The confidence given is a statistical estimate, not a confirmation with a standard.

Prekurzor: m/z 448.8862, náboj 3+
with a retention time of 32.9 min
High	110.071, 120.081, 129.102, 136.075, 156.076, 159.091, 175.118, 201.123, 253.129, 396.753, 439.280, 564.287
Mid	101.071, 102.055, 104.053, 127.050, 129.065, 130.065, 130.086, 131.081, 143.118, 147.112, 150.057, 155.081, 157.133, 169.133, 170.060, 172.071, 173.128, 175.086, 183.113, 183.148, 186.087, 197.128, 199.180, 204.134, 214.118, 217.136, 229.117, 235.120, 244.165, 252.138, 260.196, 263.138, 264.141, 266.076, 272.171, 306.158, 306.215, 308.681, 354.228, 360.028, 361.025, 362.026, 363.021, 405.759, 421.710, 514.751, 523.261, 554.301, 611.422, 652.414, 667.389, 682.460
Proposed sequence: NGQWQDLHIPH - 0.99
Elemental formula: C60H85N19O17
Share of listed intensity explained: 23%
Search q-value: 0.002
Precursor neutral mass: 1343.637 Da
Explained peaks: 253.129 y2, 110.071 imm. H, 156.076 y1, 159.091 imm. W, 235.120 y2-H2O, 421.710 y7-NH3 2+, 101.071 imm. Q, 172.071 b2, 308.681 y5 2+, 252.138 y4 2+, 523.261 y8 2+, 514.751 y8-NH3 2+

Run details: The analysed material came from Arabidopsis thaliana. The sample: material: anthers; time: flower stage 12-15; genotype: wild type; extract: anti-FLAG immunoprecipitation. The proteins had been digested by trypsin. MS instrument: LTQ | fragmentation: HCD.